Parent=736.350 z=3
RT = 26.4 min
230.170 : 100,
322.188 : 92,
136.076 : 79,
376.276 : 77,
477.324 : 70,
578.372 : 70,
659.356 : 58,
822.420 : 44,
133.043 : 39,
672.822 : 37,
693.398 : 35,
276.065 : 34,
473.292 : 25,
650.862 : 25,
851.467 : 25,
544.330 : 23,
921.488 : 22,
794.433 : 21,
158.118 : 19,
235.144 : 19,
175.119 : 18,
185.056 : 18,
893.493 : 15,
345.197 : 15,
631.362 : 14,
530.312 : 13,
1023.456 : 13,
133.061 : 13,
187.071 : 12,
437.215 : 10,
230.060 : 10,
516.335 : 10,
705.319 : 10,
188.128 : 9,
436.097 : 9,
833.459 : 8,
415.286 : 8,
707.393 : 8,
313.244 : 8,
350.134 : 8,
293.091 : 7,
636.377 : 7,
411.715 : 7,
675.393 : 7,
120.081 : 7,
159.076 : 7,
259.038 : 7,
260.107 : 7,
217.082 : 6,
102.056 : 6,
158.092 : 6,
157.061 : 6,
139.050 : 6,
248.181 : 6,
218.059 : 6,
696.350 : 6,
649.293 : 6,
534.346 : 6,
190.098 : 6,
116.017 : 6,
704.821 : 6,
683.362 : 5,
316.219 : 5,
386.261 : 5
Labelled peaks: 376.276 [y1] | 477.324 [y2] | 578.372 [y3] | 693.398 [y4] | 851.467 [y6] | 473.292 [b2] | 530.312 [b3] | 659.356 [b4] | 822.420 [b5] | 411.715 [b5^2+] | 921.488 [b6] | 675.393 [y4-H2O] | 833.459 [y6-H2O] | 631.362 [a4] | 893.493 [a6] | 159.076 [int. GT] | 187.071 [int. GE] | 217.082 [int. TD] | 218.059 [int. C[+57.0215]G] | 260.107 [int. VC[+57.0215]] | 276.065 [int. C[+57.0215]D] | 350.134 [int. GEY] | 415.286 [int. K[+229.1629]G] | 436.097 [int. C[+57.0215]DC[+57.0215]] | 544.330 [int. K[+229.1629]GE] | 707.393 [int. K[+229.1629]GEY] | 102.056 [Imm-E] | 133.043 [Imm-C(cam)] | 136.076 [Imm-Y] | 230.170 [intact tag]
Putative peptide: DK[+229.1629]GEYVC[+57.0215]DC[+57.0215]GTDTTK[+229.1629]
Confidence: firm
Modified residues: a TMT 6/10/11-plex tag on K2, carbamidomethylation on C7, carbamidomethylation on C9 and a TMT 6/10/11-plex tag on K15
Molecular formula: C85[13C]8H149N21[15N]2O34S2
Theoretical neutral mass: 2206.0288 Da
Protein match: Titin (Ttn, A2ASS6)
Species: Mus musculus
Order not fixed by the main ion series: D1-K2, C7-C9, G10-T11

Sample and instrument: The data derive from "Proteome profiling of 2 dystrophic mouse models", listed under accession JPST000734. The sample derives from Mus musculus. The sample: strain: C57BL/6 background; material: tibialis anterior muscle; health: mixed: healthy and Duchenne muscular dystrophy models; time: 80 weeks of age; multiplexed genotypes: wild type, mdx, mdx52 (3 mice each); fraction: IEF fraction 20. enzyme=trypsin. Which instrument and fragmentation? Q Exactive and HCD.